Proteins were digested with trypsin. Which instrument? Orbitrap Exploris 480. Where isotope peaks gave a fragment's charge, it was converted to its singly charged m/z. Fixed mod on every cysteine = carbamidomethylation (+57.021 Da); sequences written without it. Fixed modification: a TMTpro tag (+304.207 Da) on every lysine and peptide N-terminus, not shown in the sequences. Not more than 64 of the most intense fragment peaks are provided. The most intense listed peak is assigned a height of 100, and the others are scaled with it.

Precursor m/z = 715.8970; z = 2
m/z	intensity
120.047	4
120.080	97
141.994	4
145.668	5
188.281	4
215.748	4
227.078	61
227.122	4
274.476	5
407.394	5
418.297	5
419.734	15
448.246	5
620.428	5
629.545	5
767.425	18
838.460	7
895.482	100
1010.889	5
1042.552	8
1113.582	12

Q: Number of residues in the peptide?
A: The peptide has 11 residues.

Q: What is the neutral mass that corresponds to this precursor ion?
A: A neutral mass of 1429.779 Da follows from (m/z − 1.00728) × 2.

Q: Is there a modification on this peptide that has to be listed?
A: No, none to report.

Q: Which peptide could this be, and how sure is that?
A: LFSDAGFAVIS (0.99)

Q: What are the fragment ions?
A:
b6+	895.482
imm. F	120.080
b4+	767.425
b8+	1113.582
b7+	1042.552
b5+	838.460
b1+	418.297